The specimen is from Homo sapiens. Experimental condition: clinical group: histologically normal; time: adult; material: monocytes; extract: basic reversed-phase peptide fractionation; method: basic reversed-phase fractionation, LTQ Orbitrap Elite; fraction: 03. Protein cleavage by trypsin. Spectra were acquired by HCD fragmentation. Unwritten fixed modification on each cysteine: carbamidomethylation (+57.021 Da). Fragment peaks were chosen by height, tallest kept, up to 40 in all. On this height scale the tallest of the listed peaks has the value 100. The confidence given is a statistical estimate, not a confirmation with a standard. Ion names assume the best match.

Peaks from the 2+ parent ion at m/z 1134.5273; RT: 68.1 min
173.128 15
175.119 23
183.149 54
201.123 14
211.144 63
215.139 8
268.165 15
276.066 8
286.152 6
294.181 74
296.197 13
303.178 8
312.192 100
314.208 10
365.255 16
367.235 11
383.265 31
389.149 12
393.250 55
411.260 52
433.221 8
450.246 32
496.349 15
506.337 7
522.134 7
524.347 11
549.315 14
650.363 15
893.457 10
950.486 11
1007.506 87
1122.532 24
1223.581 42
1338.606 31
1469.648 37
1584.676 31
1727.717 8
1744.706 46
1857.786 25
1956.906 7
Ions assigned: 175.12 y(1) +R, 303.18 y(2) +Q, 450.25 y(3) +F, 549.32 y(4) +V, 650.36 y(5) +T, 893.46 y(7) +GW, 950.49 y(8) +G, 1007.51 y(9) +G, 1122.53 y(10) +D, 1223.58 y(11) +T, 1338.61 y(12) +D, 1469.65 y(13) +M, 1584.68 y(14) +D, 1744.71 y(15) +C, 1857.79 y(16) +L, 211.14 b(2) +PL, 312.19 b(3) +T, 411.26 b(4) +V, 524.35 b(5) +L, 286.15 y(2)-NH3, 433.22 y(3)-NH3, 294.18 b(3)-H2O, 393.25 b(4)-H2O, 506.34 b(5)-H2O, 183.15 a(2), 383.27 a(4), 496.35 a(5), 173.13 TV-CO internal, 201.12 TV internal, 215.14 LT internal, 276.07 CD internal, 296.20 LTV-H2O internal, 314.21 LTV internal, 389.15 LCD internal, 522.13 CDMD internal
Ranking:
  PLTVLCDMDTDGGGWTVFQR [99%]
Formula: C98H150N26O32S2 | Calculated monoisotopic mass: 2267.0351 Da | Error: +2.2 ppm | Intensity explained: 95% | Backbone bonds with an ion: 17 of 19 | Neutral mass: 2267.040 Da | Order taken from the database: P1-L2, G14-W15